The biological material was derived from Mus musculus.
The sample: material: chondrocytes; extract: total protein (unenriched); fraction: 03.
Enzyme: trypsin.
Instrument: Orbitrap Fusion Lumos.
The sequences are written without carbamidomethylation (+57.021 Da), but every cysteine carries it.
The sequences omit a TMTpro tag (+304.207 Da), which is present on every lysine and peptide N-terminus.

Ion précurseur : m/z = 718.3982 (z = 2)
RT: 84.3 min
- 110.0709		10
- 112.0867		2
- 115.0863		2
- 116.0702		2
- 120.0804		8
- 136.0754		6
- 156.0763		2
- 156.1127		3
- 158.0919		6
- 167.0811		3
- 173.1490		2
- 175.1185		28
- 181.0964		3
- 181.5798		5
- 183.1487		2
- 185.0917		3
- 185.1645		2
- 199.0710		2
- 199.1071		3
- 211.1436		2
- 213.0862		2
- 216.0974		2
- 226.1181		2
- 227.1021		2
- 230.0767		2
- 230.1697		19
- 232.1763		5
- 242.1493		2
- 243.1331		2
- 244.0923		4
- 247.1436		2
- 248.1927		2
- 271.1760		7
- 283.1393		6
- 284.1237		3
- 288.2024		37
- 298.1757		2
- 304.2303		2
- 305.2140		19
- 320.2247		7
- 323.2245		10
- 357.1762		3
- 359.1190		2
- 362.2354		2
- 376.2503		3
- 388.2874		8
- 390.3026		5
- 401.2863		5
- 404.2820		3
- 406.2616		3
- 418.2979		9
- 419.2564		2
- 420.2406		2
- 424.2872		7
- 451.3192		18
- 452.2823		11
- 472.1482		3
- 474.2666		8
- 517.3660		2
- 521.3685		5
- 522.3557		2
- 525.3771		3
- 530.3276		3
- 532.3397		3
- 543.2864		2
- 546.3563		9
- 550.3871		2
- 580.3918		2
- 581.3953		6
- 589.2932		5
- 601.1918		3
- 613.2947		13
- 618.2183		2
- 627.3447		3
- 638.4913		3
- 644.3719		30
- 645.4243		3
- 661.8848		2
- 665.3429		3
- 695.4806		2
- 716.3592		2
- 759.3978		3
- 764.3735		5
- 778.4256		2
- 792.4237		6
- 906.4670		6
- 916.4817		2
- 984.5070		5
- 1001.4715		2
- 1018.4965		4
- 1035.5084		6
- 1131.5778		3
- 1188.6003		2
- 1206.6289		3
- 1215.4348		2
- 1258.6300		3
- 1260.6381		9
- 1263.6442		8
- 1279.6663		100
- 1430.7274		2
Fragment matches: immonium R-NH3 = 112.0867; y1-NH3 = 158.0919; y1 = 175.1185; y2-NH3 = 271.1760; y2 = 288.2024; cleaved tag = 305.2140; int. NEL = 357.1762; int. DNE = 359.1190; a1 = 390.3026; y3 = 401.2863; b1 = 418.2979; y4 = 530.3276; b2 = 546.3563; y5-NH3 = 627.3447; y5 = 644.3719; y6 = 759.3978; b4 = 792.4237; b5 = 906.4670; y8-NH3 = 1001.4715; y8 = 1018.4965; b6 = 1035.5084
Candidate sequences: {"LQMDNELLR": 0.99}
Formula: C55[13C]7H107N15[15N]2O19S | Monoisotopic mass: 1434.7825 Da | Precursor error: -0.5 ppm | Intensity explained: 32% | Bond coverage: 8 of 8 | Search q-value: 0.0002 | From protein: Upstream stimulatory factor 2 (Usf2, Q64705) | Residues: 307-315 | Neutral mass: 1434.782 Da | Order not shown by the fragments: none